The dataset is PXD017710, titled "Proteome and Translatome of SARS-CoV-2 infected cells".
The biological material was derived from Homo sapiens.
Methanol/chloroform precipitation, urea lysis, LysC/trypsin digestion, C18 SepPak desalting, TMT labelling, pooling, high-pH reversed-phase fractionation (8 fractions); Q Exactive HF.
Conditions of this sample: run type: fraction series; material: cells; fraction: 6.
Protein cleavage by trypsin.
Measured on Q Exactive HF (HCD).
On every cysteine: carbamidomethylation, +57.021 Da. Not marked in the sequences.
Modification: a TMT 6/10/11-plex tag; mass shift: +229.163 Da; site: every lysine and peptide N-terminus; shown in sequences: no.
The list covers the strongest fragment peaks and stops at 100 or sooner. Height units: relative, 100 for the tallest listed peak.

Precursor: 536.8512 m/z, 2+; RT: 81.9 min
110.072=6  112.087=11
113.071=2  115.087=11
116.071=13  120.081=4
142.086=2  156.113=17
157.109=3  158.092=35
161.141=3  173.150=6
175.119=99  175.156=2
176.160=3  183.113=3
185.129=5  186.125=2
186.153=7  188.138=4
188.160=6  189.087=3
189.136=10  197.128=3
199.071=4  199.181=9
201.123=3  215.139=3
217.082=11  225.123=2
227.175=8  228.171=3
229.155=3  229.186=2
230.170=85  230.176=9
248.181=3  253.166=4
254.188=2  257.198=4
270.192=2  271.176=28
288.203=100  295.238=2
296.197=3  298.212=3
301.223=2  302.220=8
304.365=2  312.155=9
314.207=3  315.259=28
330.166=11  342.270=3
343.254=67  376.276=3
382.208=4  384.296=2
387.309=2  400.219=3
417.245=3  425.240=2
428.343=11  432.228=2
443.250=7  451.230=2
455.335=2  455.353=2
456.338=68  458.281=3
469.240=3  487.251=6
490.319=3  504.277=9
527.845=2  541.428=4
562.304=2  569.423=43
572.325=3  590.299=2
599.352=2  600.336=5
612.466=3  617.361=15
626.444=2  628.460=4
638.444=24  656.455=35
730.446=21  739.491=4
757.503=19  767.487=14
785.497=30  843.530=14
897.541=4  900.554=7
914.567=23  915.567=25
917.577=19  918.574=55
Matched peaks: 175.12 y1 +R | 288.20 y2 +L | 417.25 y3 +E | 504.28 y4 +S | 617.36 y5 +I | 730.45 y6 +I | 343.25 b1 +L | 456.34 b2 +I | 569.42 b3 +I | 656.46 b4 +S | 785.50 b5 +E | 157.11 y1-18 | 158.09 y1-17 | 270.19 y2-18 | 271.18 y2-17 | 400.22 y3-17 | 487.25 y4-17 | 599.35 y5-18 | 600.34 y5-17 | 638.44 b4-18 | 767.49 b5-18 | 315.26 a1 | 428.34 a2 | 541.43 a3 | 628.46 a4 | 757.50 a5 | 527.85 prec-18^2+ | 183.11 internal IS-18 | 189.09 internal SE-28 | 199.07 internal SE-18 | 199.18 internal II-28 | 201.12 internal IS | 217.08 internal SE | 227.18 internal II | 296.20 internal IIS-18 | 312.16 internal ISE-18 | 314.21 internal IIS | 330.17 internal ISE | 443.25 internal IISE | 112.09 immonium R-17 | 230.17 intact tag
Proposed sequence: LIISELR
Probability: 0.99
Mods: only the fixed ones; Monoisotopic mass: 1071.6855 Da; Explained intensity: 70%; Bond coverage: 6 of 6; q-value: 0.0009; Precursor neutral mass: 1071.688 Da; Order not fixed by the main ion series: none